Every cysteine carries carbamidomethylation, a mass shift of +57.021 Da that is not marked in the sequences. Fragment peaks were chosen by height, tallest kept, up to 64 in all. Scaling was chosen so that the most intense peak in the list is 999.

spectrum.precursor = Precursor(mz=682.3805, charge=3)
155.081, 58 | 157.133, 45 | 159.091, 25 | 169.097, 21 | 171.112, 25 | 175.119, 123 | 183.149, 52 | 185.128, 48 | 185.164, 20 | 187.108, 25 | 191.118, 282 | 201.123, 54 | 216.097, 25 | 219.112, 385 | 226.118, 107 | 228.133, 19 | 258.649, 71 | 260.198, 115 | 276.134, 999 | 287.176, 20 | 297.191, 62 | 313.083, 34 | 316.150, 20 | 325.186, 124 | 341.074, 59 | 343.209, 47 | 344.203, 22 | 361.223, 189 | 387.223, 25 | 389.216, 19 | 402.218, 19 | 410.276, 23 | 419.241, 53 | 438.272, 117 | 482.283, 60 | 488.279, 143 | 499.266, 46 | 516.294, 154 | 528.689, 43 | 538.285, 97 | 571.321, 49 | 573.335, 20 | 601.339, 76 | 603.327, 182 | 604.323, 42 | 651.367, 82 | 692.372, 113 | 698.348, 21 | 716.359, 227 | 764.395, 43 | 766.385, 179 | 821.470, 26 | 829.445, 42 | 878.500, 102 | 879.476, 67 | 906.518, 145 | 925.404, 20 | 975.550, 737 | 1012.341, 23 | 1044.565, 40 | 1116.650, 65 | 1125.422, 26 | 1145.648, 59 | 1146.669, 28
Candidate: LSDVLWSQPLPLVDGIHR
How sure: probable
PTMs: none
Chemical formula: C94H149N25O26
Theoretical neutral mass: 2044.1106 Da
Mass error: +4.5 ppm
Backbone bonds with an ion: 6 of 17
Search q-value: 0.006
Organism: Ruegeria pomeroyi
Labelled peaks: 159.091 is Imm-W, 175.119 is y1, 201.123 is b2, 316.150 is b3, 482.283 is y4, 906.518 is y8, 1116.650 is y10

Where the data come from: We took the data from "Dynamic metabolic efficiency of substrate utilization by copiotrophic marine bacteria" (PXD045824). Species in the dataset: Alteromonas macleodii and Ruegeria pomeroyi DSS-3. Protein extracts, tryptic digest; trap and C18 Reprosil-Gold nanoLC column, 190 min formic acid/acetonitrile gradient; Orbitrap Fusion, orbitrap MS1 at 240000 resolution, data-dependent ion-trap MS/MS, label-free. Recorded for this sample: strain: DSS-3; material: cells; medium: acetate. Cleaved with trypsin. Note that the instrument was Orbitrap Fusion.